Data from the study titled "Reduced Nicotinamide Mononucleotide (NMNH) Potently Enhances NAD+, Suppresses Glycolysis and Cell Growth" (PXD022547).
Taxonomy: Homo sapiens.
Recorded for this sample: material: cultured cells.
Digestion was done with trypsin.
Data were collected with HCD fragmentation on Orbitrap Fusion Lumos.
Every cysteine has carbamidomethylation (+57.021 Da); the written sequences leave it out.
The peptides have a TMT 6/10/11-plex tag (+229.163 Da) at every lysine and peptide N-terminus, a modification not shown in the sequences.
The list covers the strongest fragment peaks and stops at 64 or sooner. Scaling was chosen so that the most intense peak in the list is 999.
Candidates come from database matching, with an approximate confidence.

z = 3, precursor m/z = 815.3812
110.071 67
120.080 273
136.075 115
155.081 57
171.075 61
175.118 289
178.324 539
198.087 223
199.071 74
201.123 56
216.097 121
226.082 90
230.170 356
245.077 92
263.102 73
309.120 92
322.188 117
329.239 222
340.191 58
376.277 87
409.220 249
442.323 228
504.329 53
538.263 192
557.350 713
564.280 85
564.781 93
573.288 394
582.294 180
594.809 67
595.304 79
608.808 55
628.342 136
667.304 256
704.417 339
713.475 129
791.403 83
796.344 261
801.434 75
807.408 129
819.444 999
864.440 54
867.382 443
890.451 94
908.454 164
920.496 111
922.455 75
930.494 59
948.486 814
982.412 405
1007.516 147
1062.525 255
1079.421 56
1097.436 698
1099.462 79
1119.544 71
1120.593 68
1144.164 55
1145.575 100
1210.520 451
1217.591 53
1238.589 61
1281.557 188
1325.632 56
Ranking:
* VIDFDENTALDDAEEESFR (0.99)
Elemental formula: C102[13C]4H159N24[15N]O41 | Intensity explained: 70% | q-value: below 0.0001 | Source protein: Reticulocalbin-2 (RCN2, Q14257) | Location: 130-148 | Organism: Homo sapiens | Neutral mass: 2443.122 Da
Matched peaks: [(175.118, "y1"), (322.188, "y2"), (409.220, "y3"), (538.263, "y4"), (667.304, "y5"), (796.344, "y6"), (867.382, "y7"), (982.412, "y8"), (1097.436, "y9"), (1210.520, "y10"), (1281.557, "y11"), (329.239, "b1"), (442.323, "b2"), (557.350, "b3"), (704.417, "b4"), (819.444, "b5"), (948.486, "b6"), (1062.525, "b7"), (1079.421, "y9-H2O"), (801.434, "b5-H2O"), (1145.575, "b8-H2O"), (1217.591, "b9-NH3"), (920.496, "a6"), (198.087, "int. NT-H2O"), (216.097, "int. NT"), (245.077, "int. DE"), (263.102, "int. DF"), (120.080, "imm. F"), (230.170, "intact tag")]